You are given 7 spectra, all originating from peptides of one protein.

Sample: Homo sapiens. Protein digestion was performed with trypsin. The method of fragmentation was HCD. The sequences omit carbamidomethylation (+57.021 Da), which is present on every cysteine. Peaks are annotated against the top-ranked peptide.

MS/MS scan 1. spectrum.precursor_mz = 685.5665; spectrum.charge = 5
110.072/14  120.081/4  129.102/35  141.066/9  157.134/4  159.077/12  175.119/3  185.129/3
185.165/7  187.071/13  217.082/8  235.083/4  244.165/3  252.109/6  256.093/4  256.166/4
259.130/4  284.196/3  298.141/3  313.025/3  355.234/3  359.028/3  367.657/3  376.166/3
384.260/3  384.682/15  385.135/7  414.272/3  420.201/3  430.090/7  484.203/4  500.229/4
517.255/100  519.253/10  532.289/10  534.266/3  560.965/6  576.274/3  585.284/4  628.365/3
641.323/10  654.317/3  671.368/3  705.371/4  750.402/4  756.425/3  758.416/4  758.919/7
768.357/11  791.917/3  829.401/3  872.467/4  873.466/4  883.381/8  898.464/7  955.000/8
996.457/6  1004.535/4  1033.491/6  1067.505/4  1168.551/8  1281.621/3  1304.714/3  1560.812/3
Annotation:
175.12: y1
420.20: y3
517.26: y4
259.13: y4^2
654.32: y5
768.36: y6
384.68: y6^2
883.38: y7
996.46: y8
1067.51: y9
1168.55: y10
1281.62: y11
641.32: y11^2
705.37: y12^2
560.97: y15^3
898.46: y16^2
955.00: y17^2
1004.54: y18^2
187.07: b2
829.40: b8
1033.49: b10
758.42: b15^2
872.47: b17^2
500.23: y4-17
376.17: y6-17^2
576.27: y10-17^2
256.09: b3-18
385.14: b4-18
484.20: b5-18
159.08: a2
157.13: int. AL-28
185.13: int. AL
217.08: int. ES
252.11: int. NH
256.17: int. AAL
284.20: int. ALV
355.23: int. AALV
384.26: int. KAAL
414.27: int. TAKL
110.07: Imm-H
120.08: Imm-F
758.92: b15^2 isotope
Sequence: GESEVKAQGFKAALVIDVTAKLTAIDNHPMNR, very high, 99%

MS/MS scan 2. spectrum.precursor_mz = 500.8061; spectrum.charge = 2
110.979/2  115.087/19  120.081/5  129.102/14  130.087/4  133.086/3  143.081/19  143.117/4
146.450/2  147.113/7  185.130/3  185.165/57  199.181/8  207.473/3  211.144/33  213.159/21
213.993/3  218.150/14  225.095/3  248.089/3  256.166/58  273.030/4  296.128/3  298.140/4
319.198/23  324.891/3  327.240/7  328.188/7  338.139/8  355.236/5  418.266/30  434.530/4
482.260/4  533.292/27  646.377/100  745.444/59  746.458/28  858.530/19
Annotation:
147.11: y1
218.15: y2
319.20: y3
418.27: y4
533.29: y5
646.38: y6
745.44: y7
858.53: y8
143.08: b2
256.17: b3
355.24: b4
129.10: y1-18
130.09: y1-17
115.09: a2
327.24: a4
185.13: int. AL
185.17: int. LV-28
213.16: int. LV
328.19: int. VID
Sequence: AALVIDVTAK, very high, 99%

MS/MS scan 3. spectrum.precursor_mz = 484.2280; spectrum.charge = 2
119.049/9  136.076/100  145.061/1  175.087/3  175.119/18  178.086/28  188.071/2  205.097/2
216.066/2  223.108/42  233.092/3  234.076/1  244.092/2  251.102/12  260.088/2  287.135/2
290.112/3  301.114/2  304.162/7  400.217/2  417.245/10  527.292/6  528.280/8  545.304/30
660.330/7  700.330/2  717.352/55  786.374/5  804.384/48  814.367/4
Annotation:
175.12: y1
304.16: y2
417.25: y3
545.30: y4
660.33: y5
717.35: y6
804.38: y7
251.10: b2
287.14: y2-17
400.22: y3-17
527.29: y4-18
528.28: y4-17
700.33: y6-17
786.37: y7-18
233.09: b2-18
290.11: b3-18
223.11: a2
145.06: int. SG
244.09: int. DQ
260.09: int. SGD
301.11: int. GDQ
136.08: Imm-Y
Sequence: YSGDQLER, very high, 99%

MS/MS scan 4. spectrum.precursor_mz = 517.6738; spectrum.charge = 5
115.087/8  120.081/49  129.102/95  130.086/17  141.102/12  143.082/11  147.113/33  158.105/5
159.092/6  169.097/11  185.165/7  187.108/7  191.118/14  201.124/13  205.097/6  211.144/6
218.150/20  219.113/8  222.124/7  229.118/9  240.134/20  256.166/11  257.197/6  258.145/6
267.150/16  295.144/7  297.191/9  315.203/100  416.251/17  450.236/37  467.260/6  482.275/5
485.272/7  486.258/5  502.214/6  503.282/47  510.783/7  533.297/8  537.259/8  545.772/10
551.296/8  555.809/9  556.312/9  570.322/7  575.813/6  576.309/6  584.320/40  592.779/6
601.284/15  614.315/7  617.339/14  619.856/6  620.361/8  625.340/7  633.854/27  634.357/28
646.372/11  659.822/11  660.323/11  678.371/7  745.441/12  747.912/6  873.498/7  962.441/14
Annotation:
147.11: y1
218.15: y2
315.20: y3
158.11: y3^2
416.25: y4
503.28: y5
962.44: y9
545.77: y10^2
659.82: y12^2
257.20: b2
129.10: b2^2
617.34: b5
745.44: b6
482.28: b8^2
555.81: b9^2
584.32: b10^2
633.85: b11^2
747.91: b13^2
130.09: y1-17
201.12: y2-17
297.19: y3-18
485.27: y5-18
486.26: y5-17
614.32: y6-17
537.26: y10-17^2
601.28: y11-18^2
625.34: b11-17^2
141.10: int. PA-28
169.10: int. PA
191.12: int. AF-28
205.10: int. FG
219.11: int. AF
229.12: int. VE
240.13: int. EK-18
256.17: int. GVV
258.15: int. EK
267.15: int. FF-28
295.14: int. FF
502.21: int. EKED
120.08: Imm-F
159.09: Imm-W
556.31: b9^2 isotope
634.36: b11^2 isotope
660.32: y12^2 isotope
Sequence: KKSSWKAFFGVVEKEDSQSTPAK, very high, 99%

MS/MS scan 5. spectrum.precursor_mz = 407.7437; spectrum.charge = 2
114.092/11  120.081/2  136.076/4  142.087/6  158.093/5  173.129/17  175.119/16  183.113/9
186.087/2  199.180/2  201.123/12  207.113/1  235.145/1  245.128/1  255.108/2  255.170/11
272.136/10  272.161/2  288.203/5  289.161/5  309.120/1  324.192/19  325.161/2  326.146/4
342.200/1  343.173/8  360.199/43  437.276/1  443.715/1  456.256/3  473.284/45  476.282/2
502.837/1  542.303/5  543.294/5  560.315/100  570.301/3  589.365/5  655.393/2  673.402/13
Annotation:
175.12: y1
289.16: y2
360.20: y3
473.28: y4
560.32: y5
673.40: y6
142.09: b1
255.17: b2
342.20: b3
158.09: y1-17
272.14: y2-17
343.17: y3-17
456.26: y4-17
542.30: y5-18
543.29: y5-17
655.39: y6-18
324.19: b3-18
437.28: b4-18
114.09: a1
173.13: int. IS-28
183.11: int. IS-18
186.09: int. AN
201.12: int. IS
272.16: int. SIA
Sequence: [Acetyl]-VISIANR, very high, 99%

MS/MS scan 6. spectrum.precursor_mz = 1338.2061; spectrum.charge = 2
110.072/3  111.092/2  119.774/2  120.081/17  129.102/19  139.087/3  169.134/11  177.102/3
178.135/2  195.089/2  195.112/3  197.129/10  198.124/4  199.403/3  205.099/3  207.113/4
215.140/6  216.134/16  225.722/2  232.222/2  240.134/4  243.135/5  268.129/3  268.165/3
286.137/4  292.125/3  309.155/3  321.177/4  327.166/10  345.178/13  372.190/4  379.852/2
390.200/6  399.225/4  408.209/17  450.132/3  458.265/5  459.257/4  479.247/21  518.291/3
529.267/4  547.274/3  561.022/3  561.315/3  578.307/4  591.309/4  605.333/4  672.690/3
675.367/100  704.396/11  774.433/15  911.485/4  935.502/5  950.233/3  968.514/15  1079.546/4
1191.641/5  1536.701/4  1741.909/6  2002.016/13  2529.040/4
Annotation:
321.18: y3
408.21: y4
479.25: y5
578.31: y6
675.37: y7
774.43: y8
911.49: y9
968.51: y10
1741.91: y17
216.13: b2
345.18: b3
458.27: b4
605.33: b5
704.40: b6
1191.64: b11
129.10: y1-18
390.20: y4-18
1079.55: y11-17
198.12: b2-18
327.17: b3-18
169.13: int. VP-28
195.09: int. GH
197.13: int. VP
215.14: int. EI-28
243.14: int. EI
268.17: int. PVA
110.07: Imm-H
120.08: Imm-F
Sequence: SKEIFVTEGLSFQLQGHVPVASSSK, very high, 99%

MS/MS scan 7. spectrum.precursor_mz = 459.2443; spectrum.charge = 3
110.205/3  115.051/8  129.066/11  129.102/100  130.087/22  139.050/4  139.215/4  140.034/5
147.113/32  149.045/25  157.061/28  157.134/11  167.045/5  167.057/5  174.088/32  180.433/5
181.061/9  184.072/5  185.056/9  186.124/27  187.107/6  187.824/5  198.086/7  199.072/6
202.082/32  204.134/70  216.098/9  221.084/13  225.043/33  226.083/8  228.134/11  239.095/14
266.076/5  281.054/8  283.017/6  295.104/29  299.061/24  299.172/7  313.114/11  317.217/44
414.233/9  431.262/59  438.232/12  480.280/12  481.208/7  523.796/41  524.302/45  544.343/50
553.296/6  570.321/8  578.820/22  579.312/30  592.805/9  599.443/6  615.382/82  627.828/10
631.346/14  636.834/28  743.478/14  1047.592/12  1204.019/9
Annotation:
147.11: y1
204.13: y2
317.22: y3
431.26: y4
544.34: y5
615.38: y6
743.48: y7
480.28: y9^2
523.80: y10^2
631.35: y12^2
202.08: b2
129.10: y1-18
130.09: y1-17
186.12: y2-18
187.11: y2-17
414.23: y4-17
578.82: y11-18^2
579.31: y11-17^2
184.07: b2-18
185.06: b2-17
313.11: b3-17
174.09: a2
198.09: int. SQ-18
216.10: int. SQ
228.13: int. IN
299.17: int. AIN
524.30: y10^2 isotope
Sequence: NSQSSEKAINLGK, very high, 99%

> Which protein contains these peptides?
Apoptosis facilitator Bcl-2-like protein 14 (BCL2L14, Q9BZR8).

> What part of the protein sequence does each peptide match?
NSQSSEKAINLGK (76-88), KKSSWKAFFGVVEKEDSQSTPAK (89-111), VISIANR (150-156), SKEIFVTEGLSFQLQGHVPVASSSK (177-201), YSGDQLER (218-225), GESEVKAQGFKAALVIDVTAKLTAIDNHPMNR (261-292), AALVIDVTAK (272-281).

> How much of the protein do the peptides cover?
Coverage: 108 of 327 residues, 33%.